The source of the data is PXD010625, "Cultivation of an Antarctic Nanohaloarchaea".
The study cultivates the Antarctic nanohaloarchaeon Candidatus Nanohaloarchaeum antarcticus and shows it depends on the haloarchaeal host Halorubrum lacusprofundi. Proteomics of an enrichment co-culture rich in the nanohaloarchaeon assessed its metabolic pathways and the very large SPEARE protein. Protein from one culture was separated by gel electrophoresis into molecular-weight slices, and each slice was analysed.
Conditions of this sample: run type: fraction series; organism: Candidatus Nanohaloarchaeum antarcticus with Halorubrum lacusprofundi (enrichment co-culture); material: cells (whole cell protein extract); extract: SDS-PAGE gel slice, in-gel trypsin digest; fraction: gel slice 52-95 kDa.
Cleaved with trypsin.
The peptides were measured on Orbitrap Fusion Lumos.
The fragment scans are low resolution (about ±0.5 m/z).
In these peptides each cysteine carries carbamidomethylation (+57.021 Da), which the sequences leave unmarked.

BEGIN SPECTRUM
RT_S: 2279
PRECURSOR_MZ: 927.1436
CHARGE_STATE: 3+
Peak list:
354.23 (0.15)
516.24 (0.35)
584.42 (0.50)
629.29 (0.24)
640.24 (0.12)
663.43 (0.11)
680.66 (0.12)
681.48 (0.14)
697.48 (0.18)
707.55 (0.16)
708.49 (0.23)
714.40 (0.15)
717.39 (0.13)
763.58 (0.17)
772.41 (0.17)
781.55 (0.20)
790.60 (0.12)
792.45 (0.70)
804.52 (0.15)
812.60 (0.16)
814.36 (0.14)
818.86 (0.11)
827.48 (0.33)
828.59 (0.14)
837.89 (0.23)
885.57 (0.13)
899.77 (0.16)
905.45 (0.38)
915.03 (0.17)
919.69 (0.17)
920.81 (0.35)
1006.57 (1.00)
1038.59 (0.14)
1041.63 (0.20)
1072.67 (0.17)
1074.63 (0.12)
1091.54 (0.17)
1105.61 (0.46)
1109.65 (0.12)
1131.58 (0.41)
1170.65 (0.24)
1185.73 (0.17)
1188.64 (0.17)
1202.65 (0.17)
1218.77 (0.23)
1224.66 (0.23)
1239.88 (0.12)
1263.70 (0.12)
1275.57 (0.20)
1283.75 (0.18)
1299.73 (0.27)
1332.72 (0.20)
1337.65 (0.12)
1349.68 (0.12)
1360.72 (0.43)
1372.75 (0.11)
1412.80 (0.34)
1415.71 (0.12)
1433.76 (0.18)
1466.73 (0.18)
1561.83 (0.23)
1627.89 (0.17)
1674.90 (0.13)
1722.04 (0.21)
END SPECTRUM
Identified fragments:
516.24 y_4
629.29 y_5 +I
792.45 y_6 +Y
905.45 y_7 +I
1006.57 y_8 +T
1105.61 y_9 +V
1218.77 y_10 +L
584.42 b_5
1131.58 b_9
1188.64 b_10 +G
1275.57 b_11 +S
1332.72 b_12 +G
1433.76 b_13 +T
717.39 b_13++
1561.83 b_14 +Q
781.55 b_14++
1674.90 b_15 +L
837.89 b_15++
1170.65 b_10-H2O
1415.71 b_13-H2O
708.49 b_13-H2O++
772.41 b_14-H2O++
827.48 a_7
Likeliest peptide: VIEELRDFEGSGTQLVTIYIPEDR (firm)
Elemental formula: C123H195N31O42; Monoisotopic mass: 2778.4076 Da; Precursor error: +0.5 ppm; Explained intensity: 50%; Bond coverage: 13 of 23; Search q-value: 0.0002; Order not fixed by the main ion series: V1-L5, R6-E9, P21-R24